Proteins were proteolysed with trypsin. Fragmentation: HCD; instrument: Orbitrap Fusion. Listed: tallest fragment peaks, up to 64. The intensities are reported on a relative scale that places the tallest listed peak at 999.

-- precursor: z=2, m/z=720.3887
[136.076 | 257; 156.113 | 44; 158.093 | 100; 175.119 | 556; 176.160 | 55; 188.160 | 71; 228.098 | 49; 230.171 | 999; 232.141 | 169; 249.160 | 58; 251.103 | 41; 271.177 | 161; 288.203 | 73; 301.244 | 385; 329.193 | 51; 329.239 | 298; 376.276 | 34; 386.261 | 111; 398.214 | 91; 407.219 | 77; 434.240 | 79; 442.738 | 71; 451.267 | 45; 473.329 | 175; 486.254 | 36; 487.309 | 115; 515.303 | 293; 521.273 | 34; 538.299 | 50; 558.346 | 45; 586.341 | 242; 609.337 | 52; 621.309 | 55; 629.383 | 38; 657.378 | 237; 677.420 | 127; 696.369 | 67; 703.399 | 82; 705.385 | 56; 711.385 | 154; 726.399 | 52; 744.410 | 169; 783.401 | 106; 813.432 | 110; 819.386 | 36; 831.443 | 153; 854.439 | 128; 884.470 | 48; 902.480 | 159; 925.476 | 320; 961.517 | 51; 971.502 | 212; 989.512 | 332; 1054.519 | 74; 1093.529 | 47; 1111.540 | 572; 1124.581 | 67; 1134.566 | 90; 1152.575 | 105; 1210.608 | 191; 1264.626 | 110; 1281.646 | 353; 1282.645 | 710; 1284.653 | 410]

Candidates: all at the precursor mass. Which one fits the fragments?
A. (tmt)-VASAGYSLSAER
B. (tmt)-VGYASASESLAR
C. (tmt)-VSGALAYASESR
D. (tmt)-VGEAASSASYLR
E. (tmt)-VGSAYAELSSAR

Option D: (tmt)-VGEAASSASYLR.

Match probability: 99%
Peak assignments: y1 at 175.119, y2 at 288.203, y3 at 451.267, y4 at 538.299, y5 at 609.337, y6 at 696.369, y7 at 783.401, y8 at 854.439, y9 at 925.476, y10 at 1054.519, y11 at 1111.540, b1 at 329.239, b2 at 386.261, b3 at 515.303, b4 at 586.341, b5 at 657.378, b6 at 744.410, b7 at 831.443, b8 at 902.480, b9 at 989.512, b10 at 1152.575, y1-NH3 at 158.093, y2-NH3 at 271.177, y3-NH3 at 434.240, y4-NH3 at 521.273, y11-H2O at 1093.529, b6-H2O at 726.399, b7-H2O at 813.432, b8-H2O at 884.470, b9-H2O at 971.502, b10-H2O at 1134.566, a1 at 301.244, a3 at 487.309, a4 at 558.346, a5 at 629.383, a9 at 961.517, a10 at 1124.581, precursor-H2O 2+ at 711.385, SY internal at 251.103, imm Y at 136.076, cleaved tag at 230.171